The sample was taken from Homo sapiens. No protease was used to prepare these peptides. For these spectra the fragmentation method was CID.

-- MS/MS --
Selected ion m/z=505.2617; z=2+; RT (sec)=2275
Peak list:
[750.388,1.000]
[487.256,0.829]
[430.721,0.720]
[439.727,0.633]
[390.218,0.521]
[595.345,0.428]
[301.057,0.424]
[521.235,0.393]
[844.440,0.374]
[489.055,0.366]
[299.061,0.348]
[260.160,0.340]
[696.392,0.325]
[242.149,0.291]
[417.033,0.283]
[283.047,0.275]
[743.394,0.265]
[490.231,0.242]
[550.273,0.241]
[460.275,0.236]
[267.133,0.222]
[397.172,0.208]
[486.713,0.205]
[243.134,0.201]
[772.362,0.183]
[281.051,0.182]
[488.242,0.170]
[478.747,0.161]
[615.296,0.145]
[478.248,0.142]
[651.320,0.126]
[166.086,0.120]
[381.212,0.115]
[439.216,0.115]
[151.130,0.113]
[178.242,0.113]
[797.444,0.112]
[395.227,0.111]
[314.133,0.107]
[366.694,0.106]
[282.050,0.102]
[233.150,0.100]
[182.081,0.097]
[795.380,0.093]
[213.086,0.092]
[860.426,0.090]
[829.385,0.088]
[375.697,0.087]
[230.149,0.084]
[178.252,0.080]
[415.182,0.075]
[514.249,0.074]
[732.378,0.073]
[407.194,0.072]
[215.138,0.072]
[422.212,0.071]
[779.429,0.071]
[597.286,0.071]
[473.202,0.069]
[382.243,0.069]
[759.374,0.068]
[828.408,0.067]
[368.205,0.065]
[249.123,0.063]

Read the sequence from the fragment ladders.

The precursor ion (m/z 505.2617, charge 2+) has a neutral mass of 1008.509 Da.

Here is the y series, read from the C-terminus and starting from water plus a proton (19.018):
y1 166.086: +147.068 = F
y2 267.133: +101.047 = T
y3 395.227: +128.094 = K
y5 595.345: +200.118 = possibly L/I + S, or T + V
y6 696.392: +101.047 = T
y7 797.444: +101.052 = T
From the last y ion to the intact peptide (MH+): 212.07 = possibly D + P

b ions in order from the N-terminus, measured from a proton (1.007):
b2 213.086: +212.079 = possibly D + P
b3 314.133: +101.047 = T
b4 415.182: +101.049 = T
b5 514.249: +99.067 = V
b6 615.296: +101.047 = T
b7 743.394: +128.098 = K
b8 844.440: +101.046 = T
The gap from the last b ion to the whole peptide (MH+, less water) is 147.07, which corresponds to F

What the steps support is <212.079>TTVTKTF; they leave the rest open.

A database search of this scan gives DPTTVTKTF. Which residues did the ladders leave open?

The gap of 212.079 is DP, calculated 212.080.
The whole peptide comes to 1008.513 Da, against 1008.509 measured.

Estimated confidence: 0.99
Assignments: 390.218 y7-H2O²⁺, 595.345 y5, 844.440 b8, 696.392 y6, 743.394 b7, 267.133 y2, 397.172 b4-H2O, 615.296 b6, 166.086 y1, 797.444 y7, 395.227 y3, 314.133 b3, 213.086 b2, 415.182 b4, 514.249 b5, 779.429 y7-H2O, 597.286 b6-H2O, 249.123 y2-H2O
Further peaks fit a co-eluting peptide: GHNLQTVQL, 2+, precursor 505.27. Ions: 260.160 y2, 422.212 b4, 460.275 y4, 550.273 b5, 651.320 b6, 750.388 b7